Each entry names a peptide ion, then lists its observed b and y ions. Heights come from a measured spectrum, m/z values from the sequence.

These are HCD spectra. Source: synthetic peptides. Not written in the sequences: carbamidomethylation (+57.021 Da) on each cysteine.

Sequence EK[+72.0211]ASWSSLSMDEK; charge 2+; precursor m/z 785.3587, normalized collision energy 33
896.403 [100] <y8>
1240.551 [77] <y11>
1169.514 [64] <y10>
609.255 [60] <y5>
1082.482 [49] <y9>
330.166 [46] <b2>
809.371 [41] <y7>
276.155 [25] <y2>
391.182 [24] <y3>
401.203 [23] <b3>
522.223 [22] <y4>
722.339 [22] <y6>
147.113 [12] <y1>
488.235 [4] <b4>
761.346 [2] <b6>
674.314 [1] <b5>
720.837 [1] <y12++>
848.378 [1] <b7>
541.745 [1] <y9++>
590.271 [1] <b10++>

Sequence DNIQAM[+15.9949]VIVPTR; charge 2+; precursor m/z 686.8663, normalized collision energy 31
175.119 [100] <y1>
230.077 [67] <b2>
373.219 [64] <y3>
585.372 [30] <y5>
572.331 [25] <y10++>
472.288 [22] <y4>
902.513 [21] <y8>
343.161 [18] <b3>
629.353 [15] <y11++>
689.292 [15] <b6>
276.167 [13] <y2>
684.440 [10] <y6>
471.220 [10] <b4>
1030.571 [8] <y9>
542.257 [8] <b5>
831.476 [6] <y7>
1000.513 [3] <b9>
1198.614 [1] <b11>
515.789 [1] <y9++>
788.361 [1] <b7>

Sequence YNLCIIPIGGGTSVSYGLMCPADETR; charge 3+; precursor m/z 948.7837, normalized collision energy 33
688.326 [100] <y6>
848.357 [97] <y7>
1149.503 [81] <y10>
979.397 [71] <y8>
175.119 [64] <y1>
1399.598 [55] <y12>
278.114 [54] <b2>
1312.566 [41] <y11>
405.209 [36] <y3>
664.312 [36] <b5>
391.198 [32] <b3>
777.396 [25] <b6>
551.228 [25] <b4>
276.167 [24] <y2>
1092.481 [22] <y9>
1498.667 [9] <y13>
520.236 [9] <y4>
1044.555 [9] <b9>
591.273 [7] <y5>
874.449 [5] <b7>
344.667 [5] <y6++>

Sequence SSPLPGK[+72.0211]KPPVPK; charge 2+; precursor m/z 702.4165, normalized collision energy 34
1019.625 [100] <y9>
510.316 [69] <y9++>
244.166 [50] <y2>
537.340 [45] <y5>
272.124 [16] <b3>
147.113 [14] <y1>
922.572 [11] <y8>
1160.667 [9] <b11>
665.434 [9] <y6>
615.384 [8] <y11++>
385.208 [7] <b4>
1132.709 [6] <y10>
865.551 [4] <y7>
1229.762 [3] <y11>
440.287 [3] <y4>
739.398 [3] <b7>
175.071 [2] <b2>

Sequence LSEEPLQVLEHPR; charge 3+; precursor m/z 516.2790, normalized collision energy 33
651.357 [100] <y5>
750.426 [98] <y6>
544.814 [84] <y9++>
878.484 [78] <y7>
272.172 [61] <y2>
409.231 [54] <y3>
1088.621 [54] <y9>
538.273 [54] <y4>
991.568 [27] <y8>
201.123 [27] <b2>
496.288 [12] <y8++>
175.119 [11] <y1>
717.373 [10] <y12++>
439.746 [10] <y7++>
556.261 [9] <b5>
609.336 [8] <y10++>
459.209 [6] <b4>
1217.664 [5] <y10>
326.182 [5] <y5++>
669.345 [5] <b6>
330.166 [4] <b3>
797.404 [4] <b7>
205.119 [3] <y3++>
673.857 [3] <y11++>
896.472 [2] <b8>
375.716 [2] <y6++>

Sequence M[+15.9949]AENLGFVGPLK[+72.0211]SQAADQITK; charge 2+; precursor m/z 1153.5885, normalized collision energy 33
1428.769 [100] <y13>
961.495 [44] <y9>
219.080 [38] <b2>
1371.748 [34] <y12>
348.122 [32] <b3>
1527.838 [32] <y14>
575.249 [31] <b5>
746.404 [25] <y7>
675.367 [24] <y6>
462.165 [24] <b4>
1161.611 [23] <y10>
1731.928 [21] <y16>
489.303 [17] <y4>
604.330 [17] <y5>
248.160 [15] <y2>
779.339 [12] <b7>
874.463 [10] <y8>
147.113 [8] <y1>
632.271 [7] <b6>
361.245 [6] <y3>
1674.906 [5] <y15>
878.408 [5] <b8>
935.429 [4] <b9>
1145.566 [4] <b11>
686.378 [4] <y12++>
1845.012 [3] <y17>

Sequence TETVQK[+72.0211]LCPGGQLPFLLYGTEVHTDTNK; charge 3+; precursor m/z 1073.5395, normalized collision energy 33
1264.580 [100] <y11>
1101.517 [94] <y10>
1734.870 [87] <y15>
715.337 [64] <y6>
1377.664 [57] <y12>
231.098 [54] <b2>
332.145 [43] <b3>
814.405 [35] <y7>
759.388 [34] <b6>
578.278 [33] <y5>
1094.058 [33] <y20++>
943.448 [23] <y8>
872.472 [23] <b7>
1203.106 [22] <b21++>
1490.749 [20] <y13>
431.214 [19] <b4>
1044.496 [18] <y9>
362.203 [18] <y3>
559.272 [17] <b5>
867.938 [15] <y15++>
477.230 [14] <y4>
1637.817 [11] <y14>
1847.954 [11] <y16>
632.794 [9] <y11++>
147.113 [8] <y1>
261.156 [7] <y2>
689.336 [5] <y12++>
551.262 [4] <y10++>
1017.021 [3] <y18++>
924.481 [3] <y16++>

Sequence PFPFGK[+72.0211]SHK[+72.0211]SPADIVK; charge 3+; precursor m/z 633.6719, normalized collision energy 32
827.944 [100] <y14++>
245.128 [64] <b2>
147.113 [38] <y1>
705.883 [30] <y12++>
779.417 [27] <y13++>
246.181 [22] <y2>
729.414 [15] <y7>
929.530 [15] <y8>
642.382 [12] <y6>
1066.589 [12] <y9>
474.292 [11] <y4>
359.265 [11] <y3>
901.478 [10] <y15++>
533.798 [5] <y9++>
1153.621 [4] <y10>
677.372 [3] <y11++>
273.168 [3] <y5++>
770.875 [3] <b13++>
342.181 [2] <b3>
713.362 [2] <b12++>
545.329 [2] <y5>
577.314 [1] <y10++>
1170.594 [1] <b9>
365.211 [1] <y7++>
1353.737 [1] <y11>